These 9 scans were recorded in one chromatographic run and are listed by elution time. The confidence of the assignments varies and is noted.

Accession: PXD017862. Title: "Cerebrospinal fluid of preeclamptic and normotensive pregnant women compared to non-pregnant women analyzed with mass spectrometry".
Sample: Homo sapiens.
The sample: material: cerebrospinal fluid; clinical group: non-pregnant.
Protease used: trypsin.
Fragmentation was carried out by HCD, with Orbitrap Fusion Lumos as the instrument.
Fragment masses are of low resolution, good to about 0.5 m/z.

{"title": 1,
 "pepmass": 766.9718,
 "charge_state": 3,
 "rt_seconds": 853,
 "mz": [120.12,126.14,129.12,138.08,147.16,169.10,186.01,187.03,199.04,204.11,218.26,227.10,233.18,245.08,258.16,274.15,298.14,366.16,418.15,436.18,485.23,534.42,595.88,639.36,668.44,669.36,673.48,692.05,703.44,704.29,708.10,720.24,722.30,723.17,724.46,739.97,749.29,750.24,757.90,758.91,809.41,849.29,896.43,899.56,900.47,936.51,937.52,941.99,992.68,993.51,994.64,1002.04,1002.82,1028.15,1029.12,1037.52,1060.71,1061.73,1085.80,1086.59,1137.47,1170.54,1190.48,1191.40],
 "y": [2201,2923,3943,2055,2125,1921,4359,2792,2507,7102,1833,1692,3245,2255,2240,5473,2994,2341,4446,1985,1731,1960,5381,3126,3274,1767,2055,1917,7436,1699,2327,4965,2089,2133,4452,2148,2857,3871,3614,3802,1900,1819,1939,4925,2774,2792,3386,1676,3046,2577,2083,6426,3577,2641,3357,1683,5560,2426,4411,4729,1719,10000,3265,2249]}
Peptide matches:
- EDAGEYEC[Carbamidomethyl]HASNSQ[Deamidated]GQ[Deamidated]ASASAK (95%)
Molecular formula: C90H135N27O42S
Error: -1.9 ppm
Share of listed intensity explained: 22%
Protein match: Insulin-like growth factor-binding protein 7 (IGFBP7, Q16270)
Protein's organism: Homo sapiens
Measured neutral mass: 2297.894 Da
Explained peaks: 129.12 (y1-18), 147.16 (y1), 218.26 (y2), 227.10 (b2-18), 245.08 (b2), 298.14 (b3-18), 534.42 (y6), 673.48 (y14^2+ or b12-18^2+), 720.24 (y8), 849.29 (y9), 899.56 (y17^2+), 936.51 (y10), 992.68 (y19^2+), 1028.15 (y20^2+), 1085.80 (y21^2+), 1137.47 (y12)

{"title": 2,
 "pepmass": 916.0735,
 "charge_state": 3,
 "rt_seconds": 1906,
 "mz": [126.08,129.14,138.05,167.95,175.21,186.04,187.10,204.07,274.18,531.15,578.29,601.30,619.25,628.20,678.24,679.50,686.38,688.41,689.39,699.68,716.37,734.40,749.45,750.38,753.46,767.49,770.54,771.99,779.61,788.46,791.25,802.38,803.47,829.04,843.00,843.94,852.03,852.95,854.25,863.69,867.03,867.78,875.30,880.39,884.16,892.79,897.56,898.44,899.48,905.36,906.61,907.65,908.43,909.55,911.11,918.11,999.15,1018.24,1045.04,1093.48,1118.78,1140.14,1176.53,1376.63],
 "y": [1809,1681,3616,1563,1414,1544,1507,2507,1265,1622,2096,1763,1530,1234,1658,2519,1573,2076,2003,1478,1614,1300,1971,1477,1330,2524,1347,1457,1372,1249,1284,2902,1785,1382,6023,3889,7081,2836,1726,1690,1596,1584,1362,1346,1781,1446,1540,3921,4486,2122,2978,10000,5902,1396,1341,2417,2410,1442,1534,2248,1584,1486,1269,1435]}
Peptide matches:
- GEDSSEEKHLEEPGETQ[Deamidated]NAFLNER (75%)
- GEDSSEEKHLEEPGETQN[Deamidated]AFLNER (10%)
Too few site-determining ions to place the modification firmly.
Protein match: Secretogranin-1 (CHGB, P05060)
Protein's organism: Homo sapiens
Measured neutral mass: 2745.199 Da
Explained peaks for the leading candidate: 175.21 (y1), 274.18 (a3), 531.15 (y4), 678.24 (y5), 734.40 (b13^2+ or b7), 749.45 (y6), 753.46 (y13^2+), 854.25 (y22^3+), 1093.48 (y9), 1376.63 (y12)

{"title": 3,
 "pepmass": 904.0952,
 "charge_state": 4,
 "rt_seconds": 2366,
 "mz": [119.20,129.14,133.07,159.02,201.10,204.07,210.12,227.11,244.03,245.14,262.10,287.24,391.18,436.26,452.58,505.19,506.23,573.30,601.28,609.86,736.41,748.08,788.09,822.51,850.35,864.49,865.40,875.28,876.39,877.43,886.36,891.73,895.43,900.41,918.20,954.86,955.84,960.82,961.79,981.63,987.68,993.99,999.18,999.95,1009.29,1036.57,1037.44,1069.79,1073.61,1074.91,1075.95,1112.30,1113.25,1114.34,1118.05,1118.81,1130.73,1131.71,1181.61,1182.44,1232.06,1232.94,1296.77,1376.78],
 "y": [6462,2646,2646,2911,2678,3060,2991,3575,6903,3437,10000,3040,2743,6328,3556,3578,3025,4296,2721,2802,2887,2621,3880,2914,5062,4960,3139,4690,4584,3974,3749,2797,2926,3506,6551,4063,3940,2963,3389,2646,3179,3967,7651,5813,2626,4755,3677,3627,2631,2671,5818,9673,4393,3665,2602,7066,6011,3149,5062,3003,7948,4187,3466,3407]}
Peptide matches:
- TC[Carbamidomethyl]QDINEC[Carbamidomethyl]ETTN[Deamidated]EC[Carbamidomethyl]REDEMC[Carbamidomethyl]WNYHGGFR at M+1 (70%)
- TC[Carbamidomethyl]Q[Deamidated]DINEC[Carbamidomethyl]ETTN[Deamidated]EC[Carbamidomethyl]REDEMC[Carbamidomethyl]WNYHGGFR (10%)
A deamidated peptide is hard to tell from a heavier isotope of the unmodified one.
Protein match: EGF-containing fibulin-like extracellular matrix protein 1 (EFEMP1, Q12805)
Protein's organism: Homo sapiens
Measured neutral mass: 3612.352 Da (M+1 peak)
Explained peaks for the leading candidate: 159.02 (W immonium), 262.10 (b2), 287.24 (y5^2+), 436.26 (y4), 505.19 (b4), 573.30 (y5), 601.28 (b5-17), 736.41 (y6), 788.09 (y18^3+), 850.35 (y7), 918.20 (y21^3+), 999.18 (y23^3+), 1009.29 (y15^2+), 1036.57 (y8), 1037.44 (y8 13C), 1073.61 (y16^2+), 1118.05 (y26^3+), 1181.61 (y18^2+), 1232.06 (y19^2+), 1296.77 (y20^2+), 1376.78 (y21^2+)

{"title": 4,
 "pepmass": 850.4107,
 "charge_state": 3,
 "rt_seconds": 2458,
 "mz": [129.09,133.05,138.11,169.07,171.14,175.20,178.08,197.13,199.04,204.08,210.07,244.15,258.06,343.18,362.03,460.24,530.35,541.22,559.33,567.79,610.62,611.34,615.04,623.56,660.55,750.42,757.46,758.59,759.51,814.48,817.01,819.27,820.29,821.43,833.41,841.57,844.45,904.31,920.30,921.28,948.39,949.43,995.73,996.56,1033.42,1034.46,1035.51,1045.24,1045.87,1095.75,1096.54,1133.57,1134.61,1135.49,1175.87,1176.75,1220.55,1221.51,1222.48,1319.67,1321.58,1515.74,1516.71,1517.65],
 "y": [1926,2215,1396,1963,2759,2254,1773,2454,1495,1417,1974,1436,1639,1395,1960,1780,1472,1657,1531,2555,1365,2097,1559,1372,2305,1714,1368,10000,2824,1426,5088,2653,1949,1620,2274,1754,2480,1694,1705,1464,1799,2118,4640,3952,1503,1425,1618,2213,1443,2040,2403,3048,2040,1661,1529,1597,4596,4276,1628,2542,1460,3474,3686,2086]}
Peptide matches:
- TPC[Carbamidomethyl]TVSC[Carbamidomethyl]NIPVVSGKEC[Carbamidomethyl]EEIIR at M+1 (80%)
- TPC[Carbamidomethyl]TVSC[Carbamidomethyl]N[Deamidated]IPVVSGKEC[Carbamidomethyl]EEIIR (5%)
A deamidated peptide is hard to tell from a heavier isotope of the unmodified one.
Protein match: Fibrinogen beta chain (FGB, P02675)
Protein's organism: Homo sapiens
Measured neutral mass: 2548.210 Da (M+1 peak)
Explained peaks for the leading candidate: 171.14 (a2), 175.20 (y1), 199.04 (b2), 460.24 (b4), 530.35 (y4), 541.22 (b5-18), 559.33 (b5), 660.55 (y11^2+), 758.59 (y13^2+), 819.27 (y6), 844.45 (precursor-18^3+), 920.30 (b8), 948.39 (y7), 995.73 (y17^2+), 1033.42 (b9), 1045.24 (y18^2+), 1095.75 (y19^2+), 1133.57 (y9), 1134.61 (y9 13C), 1175.87 (y20^2+), 1220.55 (y10), 1221.51 (y10 13C), 1319.67 (y11), 1515.74 (y13), 1516.71 (y13 13C)

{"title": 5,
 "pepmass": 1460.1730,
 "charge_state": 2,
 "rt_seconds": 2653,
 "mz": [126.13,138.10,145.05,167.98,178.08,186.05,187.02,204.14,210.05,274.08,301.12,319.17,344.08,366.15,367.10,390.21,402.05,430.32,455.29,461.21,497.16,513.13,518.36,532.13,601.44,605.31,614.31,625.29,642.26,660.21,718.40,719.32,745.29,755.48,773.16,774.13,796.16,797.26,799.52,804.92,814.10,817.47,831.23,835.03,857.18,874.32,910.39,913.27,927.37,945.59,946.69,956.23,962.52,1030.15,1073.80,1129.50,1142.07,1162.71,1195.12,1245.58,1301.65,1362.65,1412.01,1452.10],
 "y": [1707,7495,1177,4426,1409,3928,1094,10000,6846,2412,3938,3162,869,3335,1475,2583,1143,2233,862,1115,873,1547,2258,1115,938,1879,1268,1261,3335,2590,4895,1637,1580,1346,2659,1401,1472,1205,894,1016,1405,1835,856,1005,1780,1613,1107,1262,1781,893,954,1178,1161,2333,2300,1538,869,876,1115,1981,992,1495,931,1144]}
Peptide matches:
- NWETEITAQPDGGKTENC[Carbamidomethyl]AVLSGAAN[Deamidated]GK (99%)
Molecular formula: C121H191N35O47S
Error: -1.3 ppm
Share of listed intensity explained: 46%
Protein match: Tetranectin (CLEC3B, P05452)
Protein's organism: Homo sapiens
Measured neutral mass: 2918.331 Da
Explained peaks: 186.05 (y2-18), 204.14 (y2), 301.12 (b2), 319.17 (y3), 390.21 (y4), 430.32 (b3), 461.21 (y5), 513.13 (b4-18), 518.36 (y6), 605.31 (y7), 642.26 (b5-18), 660.21 (b5), 718.40 (y8), 719.32 (y8 13C), 745.29 (a6), 755.48 (b6-18 or b14-18^2+), 799.52 (y9-18), 817.47 (y9), 874.32 (b7), 927.37 (b8-18), 945.59 (b8), 1162.71 (y12), 1195.12 (y24^2+), 1245.58 (y25^2+)

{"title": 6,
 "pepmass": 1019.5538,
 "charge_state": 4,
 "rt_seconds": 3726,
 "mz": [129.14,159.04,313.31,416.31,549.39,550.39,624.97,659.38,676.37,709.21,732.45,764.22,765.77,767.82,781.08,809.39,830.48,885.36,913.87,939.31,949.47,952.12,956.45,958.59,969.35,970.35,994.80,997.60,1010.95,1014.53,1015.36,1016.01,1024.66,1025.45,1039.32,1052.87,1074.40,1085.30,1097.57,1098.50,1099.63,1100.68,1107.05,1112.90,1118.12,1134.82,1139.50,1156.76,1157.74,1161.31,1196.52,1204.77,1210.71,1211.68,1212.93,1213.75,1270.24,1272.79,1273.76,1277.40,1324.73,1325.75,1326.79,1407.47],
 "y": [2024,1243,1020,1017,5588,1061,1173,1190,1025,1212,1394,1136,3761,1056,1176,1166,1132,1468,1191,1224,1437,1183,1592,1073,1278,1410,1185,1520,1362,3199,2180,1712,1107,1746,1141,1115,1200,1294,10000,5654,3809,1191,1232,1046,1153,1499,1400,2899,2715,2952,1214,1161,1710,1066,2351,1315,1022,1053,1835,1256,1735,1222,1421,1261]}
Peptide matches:
- VTGWGNLKETWTANVGKGQPSVLQVVNLPIVERPVC[Carbamidomethyl]K at M+1 (45%)
- VTGWGNLKETWTANVGKGQPSVLQ[Deamidated]VVNLPIVERPVC[Carbamidomethyl]K (15%)
- VTGWGNLKETWTANVGKGQPSVLQVVN[Deamidated]LPIVERPVC[Carbamidomethyl]K (5%)
- VTGWGNLKETWTAN[Deamidated]VGKGQPSVLQVVNLPIVERPVC[Carbamidomethyl]K (5%)
Measured neutral mass: 4074.186 Da (M+1 peak)
Explained peaks for the leading candidate: 129.14 (y1-18), 159.04 (W immonium), 549.39 (y9^2+), 659.38 (y5), 709.21 (b20^3+), 1014.53 (b19^2+), 1097.57 (y9), 1098.50 (y9 13C), 1107.05 (b21^2+), 1139.50 (b32^3+), 1210.71 (y10), 1211.68 (y10 13C), 1212.93 (b23^2+), 1272.79 (b11), 1324.73 (y11), 1325.75 (y11 13C)

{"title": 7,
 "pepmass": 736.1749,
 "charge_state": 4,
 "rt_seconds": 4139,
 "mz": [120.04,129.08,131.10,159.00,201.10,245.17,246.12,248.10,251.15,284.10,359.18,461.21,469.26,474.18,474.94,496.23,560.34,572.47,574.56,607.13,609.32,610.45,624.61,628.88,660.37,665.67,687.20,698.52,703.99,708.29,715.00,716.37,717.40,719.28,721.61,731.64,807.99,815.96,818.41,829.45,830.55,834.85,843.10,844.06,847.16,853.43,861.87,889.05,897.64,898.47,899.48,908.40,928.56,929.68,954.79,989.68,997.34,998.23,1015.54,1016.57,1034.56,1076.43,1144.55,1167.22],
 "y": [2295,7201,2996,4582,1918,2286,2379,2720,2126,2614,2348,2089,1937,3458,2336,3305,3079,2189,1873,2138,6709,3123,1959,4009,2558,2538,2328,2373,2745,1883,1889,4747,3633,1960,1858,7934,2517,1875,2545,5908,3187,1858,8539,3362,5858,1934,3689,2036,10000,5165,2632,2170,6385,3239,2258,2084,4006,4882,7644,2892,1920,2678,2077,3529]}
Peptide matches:
- SASLHLPKLSITGTYDLKSVLGQLGITK at M+1 (90%)
Molecular formula: C133H226N34O40
Share of listed intensity explained: 59%
Protein match: Alpha-1-antitrypsin (SERPINA1, P01009)
Protein's organism: Homo sapiens
Measured neutral mass: 2940.670 Da (M+1 peak)
Explained peaks: 129.08 (y1-18), 131.10 (a2), 159.00 (b2), 246.12 (b3), 248.10 (y2), 359.18 (b4), 474.18 (b9^2+), 496.23 (b5), 572.47 (y11^2+), 574.56 (b11^2+), 609.32 (b6), 610.45 (b6 13C), 628.88 (y12^2+), 665.67 (y19^3+ or b19-18^3+), 703.99 (b14^2+), 716.37 (y7), 731.64 (precursor-18^4+), 815.96 (y23^3+), 818.41 (y15^2+), 829.45 (y8), 830.55 (y8 13C), 843.10 (b16^2+), 847.16 (y16^2+), 897.64 (y17^2+), 928.56 (y9), 929.68 (y9 13C), 997.34 (y19^2+), 1015.54 (y10), 1034.56 (b10)

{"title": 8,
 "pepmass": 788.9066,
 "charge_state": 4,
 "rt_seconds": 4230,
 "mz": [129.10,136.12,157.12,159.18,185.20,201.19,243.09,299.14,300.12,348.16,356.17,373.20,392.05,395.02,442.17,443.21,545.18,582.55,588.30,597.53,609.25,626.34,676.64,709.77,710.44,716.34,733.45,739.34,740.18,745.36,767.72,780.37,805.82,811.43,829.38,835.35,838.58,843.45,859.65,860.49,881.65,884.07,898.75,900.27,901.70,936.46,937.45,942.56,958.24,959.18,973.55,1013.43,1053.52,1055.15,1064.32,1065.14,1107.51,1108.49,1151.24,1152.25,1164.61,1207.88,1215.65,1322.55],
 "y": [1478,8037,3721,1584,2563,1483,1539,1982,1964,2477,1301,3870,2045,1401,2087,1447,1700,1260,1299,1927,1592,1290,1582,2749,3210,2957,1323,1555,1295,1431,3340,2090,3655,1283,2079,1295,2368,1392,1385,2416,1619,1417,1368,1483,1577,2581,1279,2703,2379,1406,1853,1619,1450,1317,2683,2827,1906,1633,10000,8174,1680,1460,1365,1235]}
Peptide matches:
- ALYYDLISSPDIHGTYKELLDTVTAPQ[Deamidated]K (95%)
Molecular formula: C144H222N32O47
Error: +0.2 ppm
Share of listed intensity explained: 46%
Protein match: Pigment epithelium-derived factor (SERPINF1, P36955)
Protein's organism: Homo sapiens
Measured neutral mass: 3151.597 Da
Explained peaks: 129.10 (y1-18), 136.12 (Y immonium), 157.12 (a2), 185.20 (b2), 348.16 (b3), 356.17 (y3-17), 373.20 (y3), 545.18 (y5), 626.34 (b5), 739.34 (b6), 745.36 (y7), 767.72 (y21^3+), 805.82 (y22^3+), 843.45 (y8-17 or y23^3+), 860.49 (y8), 881.65 (y24^3+), 901.70 (y16^2+), 958.24 (y17^2+), 973.55 (y9), 1064.32 (y19^2+), 1107.51 (y20^2+), 1151.24 (y21^2+), 1207.88 (y22^2+), 1215.65 (y11)

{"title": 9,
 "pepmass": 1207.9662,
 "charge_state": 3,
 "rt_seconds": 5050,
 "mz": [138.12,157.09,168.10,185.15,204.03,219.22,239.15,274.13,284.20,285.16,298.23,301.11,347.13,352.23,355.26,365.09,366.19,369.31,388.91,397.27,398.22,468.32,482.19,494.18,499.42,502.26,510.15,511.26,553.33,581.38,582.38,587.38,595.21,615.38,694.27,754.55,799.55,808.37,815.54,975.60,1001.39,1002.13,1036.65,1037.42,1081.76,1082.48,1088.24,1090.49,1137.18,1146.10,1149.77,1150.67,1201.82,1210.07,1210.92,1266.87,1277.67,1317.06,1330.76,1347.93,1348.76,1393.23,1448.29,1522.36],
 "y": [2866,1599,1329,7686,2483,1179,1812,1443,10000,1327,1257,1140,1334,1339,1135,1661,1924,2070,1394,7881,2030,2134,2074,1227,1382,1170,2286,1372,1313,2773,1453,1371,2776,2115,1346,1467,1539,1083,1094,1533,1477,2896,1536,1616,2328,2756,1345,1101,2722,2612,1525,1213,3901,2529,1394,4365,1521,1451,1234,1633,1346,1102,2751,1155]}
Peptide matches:
- ALVLIAFAQYLQQC[Carbamidomethyl]PFEDHVKLVNEVTEFAK at M+1 (60%)
- ALVLIAFAQYLQQ[Deamidated]C[Carbamidomethyl]PFEDHVKLVNEVTEFAK (15%)
- ALVLIAFAQYLQQC[Carbamidomethyl]PFEDHVKLVN[Deamidated]EVTEFAK (5%)
Measured neutral mass: 3620.877 Da (M+1 peak)
Explained peaks for the leading candidate: 157.09 (a2), 185.15 (b2), 284.20 (b3), 298.23 (y5^2+), 365.09 (y3), 369.31 (a4), 397.27 (b4), 398.22 (b4 13C), 494.18 (y4), 581.38 (b6), 595.21 (y5), 694.27 (y6), 799.55 (b8), 1001.39 (y17^2+), 1036.65 (y9), 1081.76 (y18^2+), 1090.49 (b10), 1201.82 (precursor-18^3+), 1210.07 (y20^2+), 1277.67 (y11), 1347.93 (y22^2+)